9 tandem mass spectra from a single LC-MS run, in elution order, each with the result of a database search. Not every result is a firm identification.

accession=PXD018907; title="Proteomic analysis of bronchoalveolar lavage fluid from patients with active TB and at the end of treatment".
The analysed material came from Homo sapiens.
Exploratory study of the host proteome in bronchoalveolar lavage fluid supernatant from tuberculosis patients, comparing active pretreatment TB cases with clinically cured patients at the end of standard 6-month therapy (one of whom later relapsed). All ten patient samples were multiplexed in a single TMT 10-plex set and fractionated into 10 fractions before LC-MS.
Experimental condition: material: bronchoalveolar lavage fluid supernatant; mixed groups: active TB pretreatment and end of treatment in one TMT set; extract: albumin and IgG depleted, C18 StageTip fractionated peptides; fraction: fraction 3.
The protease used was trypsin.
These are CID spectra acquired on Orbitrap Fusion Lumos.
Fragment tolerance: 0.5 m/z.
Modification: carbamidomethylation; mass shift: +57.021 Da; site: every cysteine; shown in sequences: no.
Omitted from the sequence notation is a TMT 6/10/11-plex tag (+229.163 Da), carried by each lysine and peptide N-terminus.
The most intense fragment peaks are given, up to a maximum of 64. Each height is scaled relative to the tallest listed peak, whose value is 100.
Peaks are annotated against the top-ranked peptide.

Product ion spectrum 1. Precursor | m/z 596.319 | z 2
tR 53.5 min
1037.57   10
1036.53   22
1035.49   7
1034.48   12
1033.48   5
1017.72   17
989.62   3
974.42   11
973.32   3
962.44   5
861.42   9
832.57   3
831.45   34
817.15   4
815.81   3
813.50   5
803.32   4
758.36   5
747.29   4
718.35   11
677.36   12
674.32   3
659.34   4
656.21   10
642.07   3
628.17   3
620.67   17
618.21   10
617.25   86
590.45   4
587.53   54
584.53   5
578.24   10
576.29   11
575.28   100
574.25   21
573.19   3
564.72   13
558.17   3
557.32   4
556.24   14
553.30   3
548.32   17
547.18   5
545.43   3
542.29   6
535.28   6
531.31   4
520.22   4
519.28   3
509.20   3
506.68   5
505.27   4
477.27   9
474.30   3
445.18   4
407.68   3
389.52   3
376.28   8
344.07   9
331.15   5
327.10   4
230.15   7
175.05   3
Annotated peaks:
y1 175.05
y4 575.28
y6 747.29
y7 861.42
b1 331.15
b2 445.18
b4 617.25
b5 718.35
b6 831.45
y2-NH3 344.07
b6-H2O 813.50
prec-H2O++ 587.53
y4 isotope 576.29
b4 isotope 618.21
b6 isotope 832.57
Peptide matches: {"TNGDTLWR": 0.99}
Theoretical neutral mass: 1190.6247 Da

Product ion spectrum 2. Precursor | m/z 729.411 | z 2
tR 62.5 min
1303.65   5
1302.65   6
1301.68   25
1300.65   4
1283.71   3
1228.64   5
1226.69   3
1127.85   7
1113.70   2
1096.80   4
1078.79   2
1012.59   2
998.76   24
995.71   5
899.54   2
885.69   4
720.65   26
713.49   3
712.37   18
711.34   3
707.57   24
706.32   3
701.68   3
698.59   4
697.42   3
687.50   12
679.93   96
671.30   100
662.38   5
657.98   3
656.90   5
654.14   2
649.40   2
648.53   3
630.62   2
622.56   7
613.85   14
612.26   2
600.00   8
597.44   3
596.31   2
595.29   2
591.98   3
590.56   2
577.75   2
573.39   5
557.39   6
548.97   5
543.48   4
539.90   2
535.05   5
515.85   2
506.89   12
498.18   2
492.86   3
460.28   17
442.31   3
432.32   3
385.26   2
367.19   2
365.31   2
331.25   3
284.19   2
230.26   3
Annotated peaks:
y8 885.69
y9 998.76
y10 1127.85
b1 331.25
b2 460.28
b3 573.39
b7 1012.59
b7++ 506.89
b8 1113.70
b9 1226.69
b9++ 613.85
b10++ 671.30
b2-H2O 442.31
b7-NH3 995.71
b8-NH3 1096.80
a2 432.32
a4 701.68
y7-NH3 or b4-NH3 712.37
prec-H2O++ 720.65
Peptide matches: {"TELRPGETLNV": 0.99}
Theoretical neutral mass: 1456.8088 Da

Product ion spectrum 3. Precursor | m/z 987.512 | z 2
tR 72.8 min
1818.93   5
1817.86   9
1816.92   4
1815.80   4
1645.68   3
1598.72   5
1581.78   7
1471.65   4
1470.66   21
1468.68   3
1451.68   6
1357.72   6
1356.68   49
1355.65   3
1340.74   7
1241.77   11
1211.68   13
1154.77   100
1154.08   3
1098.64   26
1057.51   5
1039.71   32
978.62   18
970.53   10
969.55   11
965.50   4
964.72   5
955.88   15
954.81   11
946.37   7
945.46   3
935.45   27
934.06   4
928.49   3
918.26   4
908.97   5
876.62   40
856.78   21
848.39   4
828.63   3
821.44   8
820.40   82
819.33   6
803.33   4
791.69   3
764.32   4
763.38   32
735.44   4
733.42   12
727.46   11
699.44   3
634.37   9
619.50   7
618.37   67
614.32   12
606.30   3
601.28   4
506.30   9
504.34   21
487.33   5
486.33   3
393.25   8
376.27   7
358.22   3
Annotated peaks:
y1 376.27
y2 504.34
y3 618.37
y4 733.42
y5 820.40
y6 935.45
y7 1098.64
y8 1211.68
y9 1340.74
y10 1468.68
b1 393.25
b2 506.30
b3 634.37
b4 763.38
b5 876.62
b6 1039.71
b7 1154.77
b8 1241.77
b9 1356.68
b10 1470.66
b11 1598.72
y1-H2O 358.22
y2-H2O 486.33
y2-NH3 487.33
y3-NH3 601.28
y5-NH3 803.33
y10-NH3 1451.68
a4 735.44
prec-H2O++ 978.62
y3 isotope 619.50
b4 isotope 764.32
y5 isotope 821.44
b9 isotope 1357.72
b10 isotope 1471.65
Peptide matches: {"YLQEIYN[+0.9840]SN[+0.9840]NQK": 0.55, "YLQEIYN[+0.9840]SNN[+0.9840]QK": 0.45}

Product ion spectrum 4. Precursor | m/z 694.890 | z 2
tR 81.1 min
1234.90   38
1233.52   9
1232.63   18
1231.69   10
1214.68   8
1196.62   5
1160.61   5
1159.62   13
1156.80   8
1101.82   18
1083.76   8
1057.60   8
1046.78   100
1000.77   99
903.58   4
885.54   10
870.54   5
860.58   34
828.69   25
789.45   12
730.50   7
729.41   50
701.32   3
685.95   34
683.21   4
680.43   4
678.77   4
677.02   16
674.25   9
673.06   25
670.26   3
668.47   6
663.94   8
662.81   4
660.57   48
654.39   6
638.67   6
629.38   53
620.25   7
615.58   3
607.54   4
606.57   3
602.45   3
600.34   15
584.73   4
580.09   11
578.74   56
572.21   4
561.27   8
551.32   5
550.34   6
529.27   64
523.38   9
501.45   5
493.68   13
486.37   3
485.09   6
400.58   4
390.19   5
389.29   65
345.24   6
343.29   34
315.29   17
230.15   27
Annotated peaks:
y3 389.29
y5 561.27
y6 660.57
y7 789.45
y8 860.58
y9 1046.78
b1 343.29
b2 529.27
b3 600.34
b4 729.41
b5 828.69
b6 885.54
b7 1000.77
b8 1101.82
b9 1214.68
y4-H2O 486.37
b8-H2O 1083.76
b9-H2O 1196.62
a1 315.29
a2 501.45
prec-H2O++ 685.95
y3 isotope 390.19
b4 isotope 730.50
Peptide matches: {"IWAEVGDTIR": 0.99}
Theoretical neutral mass: 1387.7663 Da

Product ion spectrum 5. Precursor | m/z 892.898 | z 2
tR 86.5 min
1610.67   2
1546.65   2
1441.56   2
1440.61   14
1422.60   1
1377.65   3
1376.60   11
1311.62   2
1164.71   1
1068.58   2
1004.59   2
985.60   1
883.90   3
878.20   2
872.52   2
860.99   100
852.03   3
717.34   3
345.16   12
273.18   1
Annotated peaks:
y9 1068.58
y12 1440.61
b1 345.16
b4 717.34
b9 1311.62
b12 1610.67
y2-NH3 273.18
y12-H2O 1422.60
prec-H2O++ 883.90
y12 isotope 1441.56
Peptide matches: {"N[+0.9840]WGEGWGFM[+15.9949]PSDR": 0.90}
Theoretical neutral mass: 1783.7827 Da

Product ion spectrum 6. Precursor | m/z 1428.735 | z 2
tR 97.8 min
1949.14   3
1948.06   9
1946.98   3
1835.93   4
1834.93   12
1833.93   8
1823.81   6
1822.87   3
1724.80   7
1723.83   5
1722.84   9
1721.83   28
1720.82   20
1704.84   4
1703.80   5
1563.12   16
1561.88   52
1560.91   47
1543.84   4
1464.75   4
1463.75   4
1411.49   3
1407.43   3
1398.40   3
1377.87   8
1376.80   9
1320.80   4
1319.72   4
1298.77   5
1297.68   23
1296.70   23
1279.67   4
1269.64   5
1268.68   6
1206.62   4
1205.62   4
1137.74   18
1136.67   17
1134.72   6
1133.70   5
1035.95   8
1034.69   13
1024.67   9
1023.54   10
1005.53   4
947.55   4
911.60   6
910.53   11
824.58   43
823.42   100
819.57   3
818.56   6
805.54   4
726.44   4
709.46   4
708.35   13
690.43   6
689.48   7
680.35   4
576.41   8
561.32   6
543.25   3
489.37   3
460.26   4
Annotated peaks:
y2 489.37
y3 576.41
y4 689.48
y5 818.56
y6 947.55
y7 1034.69
y8 1133.70
y10 1319.72
y11 1376.80
y13 1560.91
y14 1720.82
y15 1833.93
y16 1946.98
b2 460.26
b3 561.32
b4 708.35
b5 823.42
b6 910.53
b7 1023.54
b8 1136.67
b9 1296.70
b14 1723.83
b15 1822.87
y13-NH3 1543.84
y14-NH3 1703.80
b3-H2O 543.25
b5-H2O 805.54
b7-H2O 1005.53
b9-NH3 1279.67
a4 680.35
a9 1268.68
b4 isotope 709.46
y5 isotope 819.57
b5 isotope 824.58
b6 isotope 911.60
b9 isotope 1297.68
y11 isotope 1377.87
y13 isotope 1561.88
y14-NH3 isotope 1704.84
b14 isotope 1724.80
Peptide matches: {"ETTFN[+0.9840]SLLCPSGGEVSEELSLK": 0.98}
Theoretical neutral mass: 2855.4516 Da

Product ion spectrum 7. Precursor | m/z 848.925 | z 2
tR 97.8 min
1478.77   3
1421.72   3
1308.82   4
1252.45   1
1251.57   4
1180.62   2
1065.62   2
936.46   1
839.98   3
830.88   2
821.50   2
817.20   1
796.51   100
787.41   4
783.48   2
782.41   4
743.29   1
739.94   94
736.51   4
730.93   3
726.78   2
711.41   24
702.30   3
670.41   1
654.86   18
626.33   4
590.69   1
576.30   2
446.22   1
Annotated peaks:
y5 446.22
b5 736.51
b7 936.46
b8 1065.62
b9 1180.62
b10 1251.57
b11 1308.82
b12 1421.72
b12++ 711.41
b13 1478.77
prec-H2O++ 839.98
b10 isotope 1252.45
Peptide matches: {"AGAFCLSEDAGLGIS": 0.90}
Theoretical neutral mass: 1695.8341 Da

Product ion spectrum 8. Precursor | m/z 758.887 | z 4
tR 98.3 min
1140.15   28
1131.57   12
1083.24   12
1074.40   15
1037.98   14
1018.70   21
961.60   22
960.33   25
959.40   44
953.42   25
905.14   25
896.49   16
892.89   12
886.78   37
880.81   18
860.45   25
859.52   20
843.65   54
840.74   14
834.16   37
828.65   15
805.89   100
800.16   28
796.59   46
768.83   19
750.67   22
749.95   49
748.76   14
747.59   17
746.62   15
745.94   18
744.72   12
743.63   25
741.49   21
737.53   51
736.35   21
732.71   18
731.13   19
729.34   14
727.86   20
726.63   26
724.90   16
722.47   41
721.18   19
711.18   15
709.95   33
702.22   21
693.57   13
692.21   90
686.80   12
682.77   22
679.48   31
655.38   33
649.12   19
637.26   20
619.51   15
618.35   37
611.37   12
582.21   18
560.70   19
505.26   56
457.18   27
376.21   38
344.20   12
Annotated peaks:
y1 376.21
y2 505.26
y3 618.35
y5 860.45
y6 959.40
y12++ 905.14
y13++ 961.60
y14++ 1018.70
y15++ 1083.24
y16++ 1140.15
b1 344.20
b2 457.18
b4 655.38
b15++ 1037.98
y4-NH3 729.34
y3 isotope 619.51
y6 isotope 960.33
Peptide matches: {"NIPTVNENLENYYLEVNQLEK, carrying a calcium ion in place of two protons (+37.947 Da) at an undetermined site": 0.90}

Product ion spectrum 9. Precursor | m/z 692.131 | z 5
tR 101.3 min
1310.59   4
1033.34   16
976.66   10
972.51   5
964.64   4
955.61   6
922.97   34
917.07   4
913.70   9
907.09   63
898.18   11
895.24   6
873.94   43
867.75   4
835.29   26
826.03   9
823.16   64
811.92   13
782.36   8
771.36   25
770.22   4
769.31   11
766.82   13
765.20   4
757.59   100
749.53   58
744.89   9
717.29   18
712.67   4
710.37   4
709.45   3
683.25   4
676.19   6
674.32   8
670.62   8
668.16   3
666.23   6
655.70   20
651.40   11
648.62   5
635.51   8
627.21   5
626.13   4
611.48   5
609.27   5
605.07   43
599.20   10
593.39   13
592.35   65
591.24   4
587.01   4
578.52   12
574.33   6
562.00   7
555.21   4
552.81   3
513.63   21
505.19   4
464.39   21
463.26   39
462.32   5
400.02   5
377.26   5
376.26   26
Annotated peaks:
y1 376.26
y2 463.26
y3 592.35
y9++ 605.07
y13++ 823.16
y16++ 972.51
b7++ 513.63
b8++ 578.52
b9++ 635.51
b11++ 757.59
b15++ 976.66
b16++ 1033.34
y3-H2O 574.33
y4-NH3 674.32
b4-H2O 709.45
b14-H2O++ or y15-H2O++ 898.18
y15++ or b14++ 907.09
y1 isotope 377.26
y3 isotope 593.39
Peptide matches: {"SHCIAEVENDEMPADLPSLAADFVESK plus an aluminium ion in place of three protons (+23.958 Da), site not determined": 0.90}